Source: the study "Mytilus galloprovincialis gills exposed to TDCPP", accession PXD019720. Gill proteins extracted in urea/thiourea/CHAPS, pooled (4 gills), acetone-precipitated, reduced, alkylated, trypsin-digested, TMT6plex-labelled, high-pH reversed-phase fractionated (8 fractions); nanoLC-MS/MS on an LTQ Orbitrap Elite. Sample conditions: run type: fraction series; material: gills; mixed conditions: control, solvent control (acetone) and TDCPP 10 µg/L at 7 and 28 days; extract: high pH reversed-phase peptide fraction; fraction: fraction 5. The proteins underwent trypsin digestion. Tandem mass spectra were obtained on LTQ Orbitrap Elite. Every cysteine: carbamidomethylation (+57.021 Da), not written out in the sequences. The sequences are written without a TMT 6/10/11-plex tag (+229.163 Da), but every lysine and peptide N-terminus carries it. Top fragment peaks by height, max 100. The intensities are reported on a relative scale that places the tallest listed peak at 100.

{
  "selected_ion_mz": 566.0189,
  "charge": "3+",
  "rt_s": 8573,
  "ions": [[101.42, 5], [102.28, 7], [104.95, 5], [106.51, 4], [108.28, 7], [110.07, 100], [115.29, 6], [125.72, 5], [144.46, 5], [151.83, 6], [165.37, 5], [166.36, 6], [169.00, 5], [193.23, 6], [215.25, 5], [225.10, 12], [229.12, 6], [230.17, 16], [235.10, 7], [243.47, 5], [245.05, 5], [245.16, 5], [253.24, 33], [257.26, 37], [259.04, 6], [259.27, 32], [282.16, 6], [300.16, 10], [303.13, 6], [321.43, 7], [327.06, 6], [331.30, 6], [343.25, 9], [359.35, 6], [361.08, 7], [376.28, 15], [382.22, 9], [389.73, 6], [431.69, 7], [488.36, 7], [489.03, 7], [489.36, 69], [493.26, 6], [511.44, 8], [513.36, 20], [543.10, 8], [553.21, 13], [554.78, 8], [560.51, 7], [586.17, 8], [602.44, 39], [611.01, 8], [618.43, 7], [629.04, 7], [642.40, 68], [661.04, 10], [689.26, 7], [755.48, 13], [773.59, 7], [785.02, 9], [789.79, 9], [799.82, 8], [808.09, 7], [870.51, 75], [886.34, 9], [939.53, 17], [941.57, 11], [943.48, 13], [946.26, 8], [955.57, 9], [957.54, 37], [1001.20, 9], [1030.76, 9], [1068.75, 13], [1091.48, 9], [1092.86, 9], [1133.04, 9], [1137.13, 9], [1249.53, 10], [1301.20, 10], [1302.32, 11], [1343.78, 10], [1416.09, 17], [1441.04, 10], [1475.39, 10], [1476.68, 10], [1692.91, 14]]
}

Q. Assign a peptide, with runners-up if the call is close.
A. LVAELDSHILK [very strong]

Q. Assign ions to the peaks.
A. {"376.28": "y1", "489.36": "y2", "602.44": "y3", "941.57": "y6", "343.25": "b1", "513.36": "b3", "642.40": "b4", "755.48": "b5", "870.51": "b6", "957.54": "b7", "939.53": "b7-H2O", "225.10": "int. SH", "229.12": "int. LD", "300.16": "int. VAE", "110.07": "H immonium", "230.17": "intact tag"}